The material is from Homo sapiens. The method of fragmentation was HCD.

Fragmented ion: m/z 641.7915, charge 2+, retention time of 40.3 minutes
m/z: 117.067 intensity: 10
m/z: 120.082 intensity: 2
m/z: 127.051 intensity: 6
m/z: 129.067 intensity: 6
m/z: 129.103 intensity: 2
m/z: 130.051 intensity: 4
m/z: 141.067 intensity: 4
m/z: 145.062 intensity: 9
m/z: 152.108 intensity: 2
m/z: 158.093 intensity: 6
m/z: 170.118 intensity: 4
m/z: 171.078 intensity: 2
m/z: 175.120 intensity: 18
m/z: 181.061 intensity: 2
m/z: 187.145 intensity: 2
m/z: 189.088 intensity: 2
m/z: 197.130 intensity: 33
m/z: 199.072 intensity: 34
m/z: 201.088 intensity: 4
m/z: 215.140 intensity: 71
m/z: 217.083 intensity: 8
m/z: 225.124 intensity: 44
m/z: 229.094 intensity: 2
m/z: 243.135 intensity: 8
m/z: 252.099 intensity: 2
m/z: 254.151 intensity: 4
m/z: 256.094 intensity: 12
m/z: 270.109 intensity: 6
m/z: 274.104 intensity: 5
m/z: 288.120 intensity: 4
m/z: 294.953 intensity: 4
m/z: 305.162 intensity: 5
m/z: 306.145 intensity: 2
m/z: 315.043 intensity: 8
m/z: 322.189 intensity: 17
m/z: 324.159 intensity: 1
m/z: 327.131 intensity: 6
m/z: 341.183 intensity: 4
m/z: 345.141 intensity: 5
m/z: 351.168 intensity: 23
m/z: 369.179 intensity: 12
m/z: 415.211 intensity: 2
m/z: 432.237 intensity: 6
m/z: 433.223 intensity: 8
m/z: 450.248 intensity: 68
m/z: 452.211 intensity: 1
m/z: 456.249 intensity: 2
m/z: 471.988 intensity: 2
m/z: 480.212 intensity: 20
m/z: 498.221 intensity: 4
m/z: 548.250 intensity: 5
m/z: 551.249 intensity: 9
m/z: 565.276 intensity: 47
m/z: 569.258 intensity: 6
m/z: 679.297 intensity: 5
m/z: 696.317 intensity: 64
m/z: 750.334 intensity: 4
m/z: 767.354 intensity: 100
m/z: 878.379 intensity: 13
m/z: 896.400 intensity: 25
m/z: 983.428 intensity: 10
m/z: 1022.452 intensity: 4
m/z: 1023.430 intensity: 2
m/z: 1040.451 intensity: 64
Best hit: ELGSEAMDQFR 0.99
Mods: none; Calculated monoisotopic mass: 1281.5660 Da; From protein: Potassium voltage-gated channel subfamily A member 10 (KCNA10, Q16322); Location: 170-180; Measured neutral mass: 1281.568 Da
Peak annotations: 117.07: internal GS-CO; 120.08: imm F; 127.05: internal GS-H2O; 145.06: internal GS; 158.09: y1-NH3; 175.12: y1; 189.09: internal SE-CO; 199.07: internal SE-H2O; 201.09: internal EA; 215.14: a2; 217.08: internal SE; 225.12: b2-H2O; 243.14: b2; 256.09: internal GSE-H2O; 270.11: internal SEA-H2O; 274.10: internal GSE; 288.12: internal SEA; 305.16: y2-NH3; 322.19: y2; 345.14: internal GSEA; 369.18: b4-H2O; 432.24: y3-H2O; 433.22: y3-NH3; 450.25: y3; 498.22: b5-H2O; 548.25: y4-NH3; 565.28: y4; 569.26: b6-H2O; 679.30: y5-NH3; 696.32: y5; 750.33: y6-NH3; 767.35: y6; 878.38: y7-H2O; 896.40: y7; 983.43: y8; 1023.43: y9-NH3; 1040.45: y9